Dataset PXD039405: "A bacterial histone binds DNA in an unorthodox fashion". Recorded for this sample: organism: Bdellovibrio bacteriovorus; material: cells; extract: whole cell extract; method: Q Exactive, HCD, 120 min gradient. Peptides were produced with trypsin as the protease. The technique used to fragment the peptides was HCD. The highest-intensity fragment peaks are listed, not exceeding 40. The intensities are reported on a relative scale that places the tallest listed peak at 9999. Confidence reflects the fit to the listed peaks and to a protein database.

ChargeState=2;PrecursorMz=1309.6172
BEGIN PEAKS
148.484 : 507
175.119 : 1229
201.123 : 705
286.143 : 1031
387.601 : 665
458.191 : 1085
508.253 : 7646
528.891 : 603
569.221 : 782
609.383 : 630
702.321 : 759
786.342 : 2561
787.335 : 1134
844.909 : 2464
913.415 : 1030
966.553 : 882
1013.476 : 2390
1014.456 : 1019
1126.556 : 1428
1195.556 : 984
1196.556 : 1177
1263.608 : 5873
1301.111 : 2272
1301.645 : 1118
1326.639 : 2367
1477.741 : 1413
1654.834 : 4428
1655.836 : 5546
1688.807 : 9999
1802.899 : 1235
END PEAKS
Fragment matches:
* 175.12 = y1
* 508.25 = y4
* 786.34 = y6
* 1013.48 = y8
* 1126.56 = y9
* 1263.61 = y10
* 1688.81 = y14
* 844.91 = y14²⁺
* 1195.56 = y21²⁺
* 286.14 = b3
* 201.12 = a2
* 1301.11 = precursor-NH3²⁺
Proposed sequence: VEGVGEDMLPDNVHLNIYDGFER
Certainty: 90%
Lower-ranked matches: n/a
Mods: none
Calculated mass: 2617.2119 Da
Explained intensity: 59%
Bond coverage: 9 of 22
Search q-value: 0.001
Protein's organism: Bdellovibrio bacteriovorus
Order not fixed by the main ion series: V1-E2, V4-L9, P10-V13, N16-I17, Y18-D19, G20-E22